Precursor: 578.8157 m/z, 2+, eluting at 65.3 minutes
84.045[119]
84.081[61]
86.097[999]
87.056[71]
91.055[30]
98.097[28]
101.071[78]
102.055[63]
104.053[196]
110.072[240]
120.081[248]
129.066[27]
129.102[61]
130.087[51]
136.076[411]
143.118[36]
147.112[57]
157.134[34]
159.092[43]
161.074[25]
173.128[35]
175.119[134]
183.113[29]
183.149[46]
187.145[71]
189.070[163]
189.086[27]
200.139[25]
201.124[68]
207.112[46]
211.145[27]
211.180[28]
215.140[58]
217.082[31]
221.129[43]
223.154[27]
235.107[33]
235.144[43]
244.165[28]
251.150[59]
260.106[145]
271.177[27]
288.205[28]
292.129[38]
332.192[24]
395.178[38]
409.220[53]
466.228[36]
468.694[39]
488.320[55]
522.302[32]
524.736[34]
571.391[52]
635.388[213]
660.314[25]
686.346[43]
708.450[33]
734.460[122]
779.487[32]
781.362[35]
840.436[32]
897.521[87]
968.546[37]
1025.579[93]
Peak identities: 86.097 is imm(L/I), 101.071 is int GA-CO, 104.053 is imm(M), 120.081 is imm(F), 129.066 is int GA, 136.076 is imm(Y), 161.074 is a2, 173.128 is int SL-CO, 175.119 is y1, 183.113 is int SL-H2O, 189.070 is b2, 201.124 is int SL, 207.112 is int AY-CO, 235.107 is int AY, 260.106 is b3, 271.177 is y2-NH3, 288.205 is y2, 292.129 is int GAY, 488.320 is y4, 635.388 is y5, 734.460 is y6, 897.521 is y7, 1025.579 is y9
Peptide: MGAYVFSLLR
Estimated confidence: 0.99
Other contenders: none in contention
Calculated mass: 1155.6111 Da; Precursor error: +5.0 ppm; Intensity explained: 63%; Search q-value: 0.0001

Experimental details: The protease used was trypsin. Precursor fragmentation: HCD.